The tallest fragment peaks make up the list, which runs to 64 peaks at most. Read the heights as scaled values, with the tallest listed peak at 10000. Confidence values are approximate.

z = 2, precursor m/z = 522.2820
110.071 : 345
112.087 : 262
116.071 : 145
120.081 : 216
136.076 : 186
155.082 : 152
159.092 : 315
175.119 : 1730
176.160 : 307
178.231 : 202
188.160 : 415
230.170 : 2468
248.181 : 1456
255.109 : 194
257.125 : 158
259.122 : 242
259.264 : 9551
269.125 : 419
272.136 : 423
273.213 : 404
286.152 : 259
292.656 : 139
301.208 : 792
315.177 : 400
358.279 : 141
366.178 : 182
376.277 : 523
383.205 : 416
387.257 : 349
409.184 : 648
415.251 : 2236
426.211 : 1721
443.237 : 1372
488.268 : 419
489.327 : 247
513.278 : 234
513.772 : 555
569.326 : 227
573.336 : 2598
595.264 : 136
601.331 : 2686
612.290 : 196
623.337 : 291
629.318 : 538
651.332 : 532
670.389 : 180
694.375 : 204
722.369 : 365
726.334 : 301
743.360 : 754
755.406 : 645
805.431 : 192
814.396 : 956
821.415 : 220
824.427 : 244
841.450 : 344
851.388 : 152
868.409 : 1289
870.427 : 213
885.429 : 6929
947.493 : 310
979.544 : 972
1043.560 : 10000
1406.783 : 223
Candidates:
* [+229.1629]-ANWPGNR | 99%
Calculated monoisotopic mass: 1042.5511 Da
Explained intensity: 50%
Bond coverage: 5 of 6
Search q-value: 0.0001
Species: Bacillus subtilis
Order not fixed by the main ion series: P4-G5
Fragment ions: {"imm. R-NH3": 112.087, "imm. W": 159.092, "y(1)": 175.119, "whole tag": 230.170, "PGN internal": 269.125, "y(2)-NH3": 272.136, "a(1)": 273.213, "b(1)": 301.208, "a(2)": 387.257, "b(2)": 415.251, "y(4)-NH3": 426.211, "y(4)": 443.237, "prec-H2O^2": 513.278, "prec-NH3^2": 513.772, "a(3)": 573.336, "b(3)": 601.331, "y(5)-NH3": 612.290, "y(5)": 629.318, "y(6)-NH3": 726.334, "y(6)": 743.360, "b(5)": 755.406, "prec": 1043.560}

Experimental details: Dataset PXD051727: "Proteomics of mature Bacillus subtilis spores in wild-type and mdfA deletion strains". Sample: Bacillus subtilis PY79. Sample conditions: strain: PY79; material: mature spores; extract: high pH reversed-phase peptide fraction; fraction: 6. Proteins were cut into peptides with trypsin. Analysis was carried out on Orbitrap Fusion.